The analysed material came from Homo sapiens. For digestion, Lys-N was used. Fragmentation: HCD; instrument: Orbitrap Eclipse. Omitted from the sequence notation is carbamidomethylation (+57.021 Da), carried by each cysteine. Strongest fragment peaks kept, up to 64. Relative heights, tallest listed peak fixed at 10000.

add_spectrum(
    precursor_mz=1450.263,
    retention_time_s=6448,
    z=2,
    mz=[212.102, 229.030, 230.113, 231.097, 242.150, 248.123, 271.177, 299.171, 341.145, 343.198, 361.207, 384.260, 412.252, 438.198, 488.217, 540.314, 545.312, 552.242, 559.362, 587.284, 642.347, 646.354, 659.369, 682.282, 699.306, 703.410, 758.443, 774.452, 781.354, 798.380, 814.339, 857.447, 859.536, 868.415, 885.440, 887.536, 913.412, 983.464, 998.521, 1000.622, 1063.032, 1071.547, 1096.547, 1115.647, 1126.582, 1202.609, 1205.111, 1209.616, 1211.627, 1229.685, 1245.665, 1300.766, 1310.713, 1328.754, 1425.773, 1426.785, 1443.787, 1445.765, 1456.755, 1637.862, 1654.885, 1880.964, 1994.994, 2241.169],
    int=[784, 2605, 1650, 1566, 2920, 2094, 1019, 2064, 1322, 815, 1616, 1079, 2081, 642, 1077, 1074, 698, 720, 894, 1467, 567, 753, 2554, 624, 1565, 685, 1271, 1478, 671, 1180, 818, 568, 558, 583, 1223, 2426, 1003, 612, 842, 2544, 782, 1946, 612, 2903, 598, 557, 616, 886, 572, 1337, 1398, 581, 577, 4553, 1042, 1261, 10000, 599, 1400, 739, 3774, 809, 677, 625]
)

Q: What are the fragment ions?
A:
mz,ion
1443.787,b14
1328.754,b13
1654.885,b16
242.150,internal-IQ
1115.647,b11
659.369,y7
1000.622,b10
887.536,b9
248.123,y2
299.171,internal-GAGI
1071.547,b20 2+
230.113,y2-H2O
361.207,y3
231.097,y2-NH3
699.306,internal-PNPENF
774.452,b8
587.284,internal-PENFV
1456.755,y14
1245.665,y12
1229.685,b12
341.145,internal-NPE
758.443,y8
1426.785,b14-NH3
488.217,internal-PENF
1425.773,b14-H2O
559.362,b5
343.198,y3-H2O
1880.964,b18
212.102,internal-PN
1063.032,b20-NH3 2+
1637.862,b16-NH3
552.242,internal-PNPEN
703.410,b7
1994.994,b19
438.198,internal-PNPE
2241.169,b21
1205.111,b24-NH3 2+
1300.766,a13
642.347,y7-NH3
859.536,a9

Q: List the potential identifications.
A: KLLGFGSALLDNVDPNPENFVGAGIIQT (very strong)